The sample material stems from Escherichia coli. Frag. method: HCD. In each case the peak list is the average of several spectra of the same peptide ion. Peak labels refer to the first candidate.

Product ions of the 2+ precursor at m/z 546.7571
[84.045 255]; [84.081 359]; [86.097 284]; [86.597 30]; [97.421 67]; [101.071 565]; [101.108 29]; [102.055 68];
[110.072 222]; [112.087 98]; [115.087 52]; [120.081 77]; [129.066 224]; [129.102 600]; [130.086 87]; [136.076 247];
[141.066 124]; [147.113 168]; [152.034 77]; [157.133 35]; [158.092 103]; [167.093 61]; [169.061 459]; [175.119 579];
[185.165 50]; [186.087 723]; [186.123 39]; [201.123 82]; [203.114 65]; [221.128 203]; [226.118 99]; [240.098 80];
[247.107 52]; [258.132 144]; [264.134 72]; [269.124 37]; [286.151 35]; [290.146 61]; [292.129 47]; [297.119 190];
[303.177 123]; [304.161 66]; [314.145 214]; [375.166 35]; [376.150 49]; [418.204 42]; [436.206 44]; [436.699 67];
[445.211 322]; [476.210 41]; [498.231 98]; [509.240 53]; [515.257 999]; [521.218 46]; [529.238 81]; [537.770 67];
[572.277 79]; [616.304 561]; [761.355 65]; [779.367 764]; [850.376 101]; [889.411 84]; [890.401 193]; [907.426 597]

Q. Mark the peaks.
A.
y1+ 175.119
y2+ 290.146
y3+ 418.204
y4+ 515.257
y4++ 258.132
y5+ 616.304
y6+ 779.367
y7+ 907.426
b2+ 186.087
b3+ 314.145
y4-NH3+ 498.231
y6-H2O+ 761.355
y7-H2O+ 889.411
y7-NH3+ 890.401
y7-H2O++ 445.211
y8-H2O++ 509.240
b2-NH3+ 169.061
b3-NH3+ 297.119
a2+ 158.092
a3+ 286.151
internal PQ 226.118
internal QY-CO 264.134
internal QY 292.129
immonium Q-NH3 84.045
immonium Q 101.071
immonium R-NH3 112.087
immonium Y 136.076

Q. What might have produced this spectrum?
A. GQQYTPQDR
Match confidence: very strong

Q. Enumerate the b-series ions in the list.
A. b2 and b3.